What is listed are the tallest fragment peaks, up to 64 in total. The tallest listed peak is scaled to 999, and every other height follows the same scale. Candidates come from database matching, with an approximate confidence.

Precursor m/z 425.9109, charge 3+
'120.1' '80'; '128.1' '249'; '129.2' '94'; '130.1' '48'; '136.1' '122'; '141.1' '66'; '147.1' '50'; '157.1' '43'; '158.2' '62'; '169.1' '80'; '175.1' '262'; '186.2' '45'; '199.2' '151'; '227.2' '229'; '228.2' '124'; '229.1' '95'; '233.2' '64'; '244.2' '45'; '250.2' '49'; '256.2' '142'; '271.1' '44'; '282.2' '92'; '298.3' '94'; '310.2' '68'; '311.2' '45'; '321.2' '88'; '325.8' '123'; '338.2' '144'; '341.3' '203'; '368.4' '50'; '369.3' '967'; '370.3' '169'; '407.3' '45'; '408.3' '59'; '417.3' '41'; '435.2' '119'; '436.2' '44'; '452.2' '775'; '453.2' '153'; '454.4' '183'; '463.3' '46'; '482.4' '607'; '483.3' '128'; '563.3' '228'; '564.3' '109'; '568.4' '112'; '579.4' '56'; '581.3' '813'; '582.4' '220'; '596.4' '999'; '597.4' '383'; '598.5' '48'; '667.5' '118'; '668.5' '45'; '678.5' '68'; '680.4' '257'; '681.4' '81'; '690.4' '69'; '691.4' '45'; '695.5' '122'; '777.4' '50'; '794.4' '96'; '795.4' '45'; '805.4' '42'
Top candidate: RVILNVENYR
Conf.: almost certain, 99%
Calculated monoisotopic mass: 1274.7095 Da
Cleavages seen: 8 of 9
Protein: RNA-binding protein KhpB (khpB, B8I2B1)
Protein positions: 135-144
Taxon: Ruminiclostridium cellulolyticum
Neutral mass: 1274.711 Da
Stretches of unproven order: R1-V2
Assignments: {"imm. Y": 136.1, "y1-H2O": 157.1, "y1-NH3": 158.2, "y1": 175.1, "b2": 256.2, "y2-NH3": 321.2, "y2": 338.2, "a3": 341.3, "b3": 369.3, "b3 13C": 370.3, "y3-NH3": 435.2, "y3-NH3 13C": 436.2, "y3": 452.2, "y3 13C": 453.2, "y7^2 or a4": 454.4, "b4": 482.4, "b4 13C": 483.3, "y4-H2O": 563.3, "b5-NH3": 579.4, "y4": 581.3, "y4 13C": 582.4, "b5": 596.4, "b5 13C": 597.4, "b6-NH3": 678.5, "y5": 680.4, "y5 13C": 681.4, "b6": 695.5, "y6-NH3": 777.4, "y6": 794.4, "y6 13C": 795.4}

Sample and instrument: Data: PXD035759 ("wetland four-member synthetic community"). Recorded for this sample: organism: Ruminiclostridium cellulolyticum + Desulfovibrio vulgaris + Methanospirillum hungatei + Methanosaeta concilii; strain: H10 + Hildenborough + JF-1 + GP6; material: cells (quad-culture cell pellet); medium: modified VM medium with 10 g/L cellulose. Protease used: trypsin. Data were collected with HCD fragmentation on LTQ Orbitrap Elite. MS2 resolution: low (0.5 m/z tolerance).